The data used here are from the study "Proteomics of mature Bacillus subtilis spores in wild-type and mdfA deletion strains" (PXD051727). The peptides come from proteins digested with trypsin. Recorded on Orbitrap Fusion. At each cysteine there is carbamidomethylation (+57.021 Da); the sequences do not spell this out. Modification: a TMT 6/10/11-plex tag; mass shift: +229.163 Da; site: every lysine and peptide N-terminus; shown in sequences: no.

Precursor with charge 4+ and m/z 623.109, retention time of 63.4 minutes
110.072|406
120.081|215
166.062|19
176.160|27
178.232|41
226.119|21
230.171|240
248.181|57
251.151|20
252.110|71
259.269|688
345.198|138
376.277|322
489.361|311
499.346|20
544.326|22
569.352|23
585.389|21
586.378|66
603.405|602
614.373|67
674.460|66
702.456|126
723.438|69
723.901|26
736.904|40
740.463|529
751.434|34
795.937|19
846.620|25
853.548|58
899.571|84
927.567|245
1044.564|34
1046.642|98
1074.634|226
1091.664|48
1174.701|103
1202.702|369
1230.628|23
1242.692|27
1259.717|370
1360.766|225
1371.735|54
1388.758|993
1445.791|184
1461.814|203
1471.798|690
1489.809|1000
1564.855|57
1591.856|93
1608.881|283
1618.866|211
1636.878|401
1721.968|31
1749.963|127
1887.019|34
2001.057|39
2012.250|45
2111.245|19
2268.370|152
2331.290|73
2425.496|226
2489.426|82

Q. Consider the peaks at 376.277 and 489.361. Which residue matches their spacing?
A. The residue matching the gap of 113.084 is leucine or isoleucine (L/I), residue mass 113.084.

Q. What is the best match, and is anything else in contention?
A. DKPQFQGETFIHNLK
Confidence: very strong

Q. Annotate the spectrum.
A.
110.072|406 imm(H)
120.081|215 imm(F)
166.062|19 none
176.160|27 none
178.232|41 none
226.119|21 internal PQ
230.171|240 cleaved tag
248.181|57 none
251.151|20 internal IH
252.110|71 internal HN
259.269|688 none
345.198|138 b1
376.277|322 y1
489.361|311 y2
499.346|20 none
544.326|22 none
569.352|23 none
585.389|21 y3-H2O
586.378|66 y3-NH3
603.405|602 y3
614.373|67 none
674.460|66 a2
702.456|126 b2
723.438|69 y4-NH3
723.901|26 none
736.904|40 none
740.463|529 y4
751.434|34 none
795.937|19 none
846.620|25 none
853.548|58 y5
899.571|84 a4
927.567|245 b4
1044.564|34 none
1046.642|98 a5
1074.634|226 b5
1091.664|48 none
1174.701|103 a6
1202.702|369 b6
1230.628|23 none
1242.692|27 b7-NH3
1259.717|370 b7
1360.766|225 a8
1371.735|54 b8-NH3
1388.758|993 b8
1445.791|184 none
1461.814|203 a9
1471.798|690 b9-H2O
1489.809|1000 b9
1564.855|57 none
1591.856|93 none
1608.881|283 a10
1618.866|211 b10-H2O
1636.878|401 b10
1721.968|31 a11
1749.963|127 b11
1887.019|34 b12
2001.057|39 b13
2012.250|45 none
2111.245|19 none
2268.370|152 none
2331.290|73 none
2425.496|226 none
2489.426|82 prec

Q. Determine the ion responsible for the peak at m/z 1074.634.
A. mz=1074.634; ion=b5; description=the first 5 residues (DKPQF), charge 1+